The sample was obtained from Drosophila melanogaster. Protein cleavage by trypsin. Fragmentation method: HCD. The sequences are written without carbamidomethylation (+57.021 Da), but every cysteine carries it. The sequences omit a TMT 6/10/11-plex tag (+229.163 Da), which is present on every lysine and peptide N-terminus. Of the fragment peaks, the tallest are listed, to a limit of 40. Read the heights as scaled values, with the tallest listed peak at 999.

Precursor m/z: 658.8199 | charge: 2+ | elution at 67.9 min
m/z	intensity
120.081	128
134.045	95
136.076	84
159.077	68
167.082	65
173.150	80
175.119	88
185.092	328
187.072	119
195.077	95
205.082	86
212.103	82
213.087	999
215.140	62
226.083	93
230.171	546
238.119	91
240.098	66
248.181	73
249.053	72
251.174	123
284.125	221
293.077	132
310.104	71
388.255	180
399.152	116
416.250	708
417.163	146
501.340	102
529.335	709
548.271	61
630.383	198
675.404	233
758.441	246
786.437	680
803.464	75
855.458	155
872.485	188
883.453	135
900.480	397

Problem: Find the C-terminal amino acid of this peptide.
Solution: It is aspartate (D).

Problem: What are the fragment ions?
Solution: y1 +D 134.045; y2 +A 205.082; y4 +PD 417.163; b1 +W 416.250; b2 +L 529.335; b4 +EQ 786.437; b5 +N 900.480; y2-18 187.072; y4-18 399.152; b5-17 883.453; a1 388.255; a2 501.340; a3 630.383; a4 758.441; a5 872.485; internal PD-28 185.092; internal NP 212.103; internal PD 213.087; internal PDA 284.125; cleaved tag 230.171

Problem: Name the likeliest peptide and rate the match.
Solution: WLEQNPDAD
Match confidence: 99%
Not ruled out: nothing close

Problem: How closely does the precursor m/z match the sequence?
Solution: The calculated m/z is 658.8196, so the error is +0.4 ppm.

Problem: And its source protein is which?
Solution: Endoplasmic reticulum chaperone BiP (Hsc70-3, P29844), residues 604 to 612.

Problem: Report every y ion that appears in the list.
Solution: y1, y2 and y4.

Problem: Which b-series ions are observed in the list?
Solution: b1, b2, b4 and b5.